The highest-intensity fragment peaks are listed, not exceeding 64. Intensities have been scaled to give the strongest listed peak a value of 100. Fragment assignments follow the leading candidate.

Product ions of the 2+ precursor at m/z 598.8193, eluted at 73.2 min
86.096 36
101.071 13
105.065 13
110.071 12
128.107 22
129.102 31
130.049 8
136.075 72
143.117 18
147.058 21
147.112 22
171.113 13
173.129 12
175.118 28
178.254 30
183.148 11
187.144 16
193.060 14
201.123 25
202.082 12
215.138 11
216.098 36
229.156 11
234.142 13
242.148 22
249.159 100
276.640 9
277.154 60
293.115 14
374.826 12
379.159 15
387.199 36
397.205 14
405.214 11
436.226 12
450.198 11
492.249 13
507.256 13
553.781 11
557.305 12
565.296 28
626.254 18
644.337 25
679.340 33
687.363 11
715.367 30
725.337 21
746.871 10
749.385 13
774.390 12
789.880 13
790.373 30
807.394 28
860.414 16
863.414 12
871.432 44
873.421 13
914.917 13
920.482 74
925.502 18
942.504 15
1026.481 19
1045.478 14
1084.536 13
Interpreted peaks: 147.112 y1 +K, 234.142 y2 +S, 397.205 y3 +Y, 565.296 y5 +PA, 679.340 y6 +N, 807.394 y7 +Q, 920.482 y8 +L, 277.154 b2 +LY, 129.102 y1-H2O, 790.373 y7-NH3, 249.159 a2, 405.214 YLQ internal, 86.096 immonium L/I, 101.071 immonium Q, 136.075 immonium Y
Candidates:
  LYLQNPAYSK (99%)
Modified residues: none; Molecular formula: C56H85N13O16; Share of listed intensity explained: 41%; Backbone bonds with an ion: 7 of 9; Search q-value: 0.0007; Precursor neutral mass: 1195.624 Da; Order not fixed by the main ion series: L1-Y2, P6-A7

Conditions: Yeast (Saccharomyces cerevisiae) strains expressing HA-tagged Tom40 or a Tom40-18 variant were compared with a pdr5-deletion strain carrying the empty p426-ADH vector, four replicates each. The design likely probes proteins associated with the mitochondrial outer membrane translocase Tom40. Sample conditions: organism: Saccharomyces cerevisiae. Proteins were digested with trypsin. The fragmentation method was HCD.